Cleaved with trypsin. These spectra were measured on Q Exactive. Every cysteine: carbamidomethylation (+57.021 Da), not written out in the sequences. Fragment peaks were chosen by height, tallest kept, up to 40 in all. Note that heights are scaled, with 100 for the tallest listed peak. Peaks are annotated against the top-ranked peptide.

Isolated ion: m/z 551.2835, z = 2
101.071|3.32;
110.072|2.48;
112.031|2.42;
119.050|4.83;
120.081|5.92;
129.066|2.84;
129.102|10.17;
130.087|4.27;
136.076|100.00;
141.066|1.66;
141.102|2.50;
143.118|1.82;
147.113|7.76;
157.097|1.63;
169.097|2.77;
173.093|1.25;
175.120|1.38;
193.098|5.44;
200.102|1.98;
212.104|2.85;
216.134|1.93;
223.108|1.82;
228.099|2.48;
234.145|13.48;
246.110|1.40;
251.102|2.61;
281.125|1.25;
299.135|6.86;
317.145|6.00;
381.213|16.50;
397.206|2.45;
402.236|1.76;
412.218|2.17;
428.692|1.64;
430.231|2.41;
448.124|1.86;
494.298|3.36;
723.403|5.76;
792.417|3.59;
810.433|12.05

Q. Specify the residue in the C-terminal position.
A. K = lysine.

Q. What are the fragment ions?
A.
- 147.113: y1
- 234.145: y2
- 381.213: y3
- 494.298: y4
- 723.403: y7
- 810.433: y8
- 129.066: b2
- 129.102: y1-H2O
- 130.087: y1-NH3
- 216.134: y2-H2O
- 792.417: y8-H2O
- 397.206: y8-NH3²⁺
- 101.071: a2
- 173.093: internal-TA
- 223.108: internal-YS-CO
- 228.099: internal-SGT-H2O
- 246.110: internal-SGT
- 251.102: internal-YS
- 317.145: internal-SGTA
- 120.081: immonium F
- 136.076: immonium Y

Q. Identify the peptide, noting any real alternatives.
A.
1) AGYSGTAIFSK [99%]

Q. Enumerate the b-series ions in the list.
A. b2.

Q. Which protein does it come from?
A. Exodeoxyribonuclease III (xth, S5ZQX8, Treponema pedis), residues 68 to 78.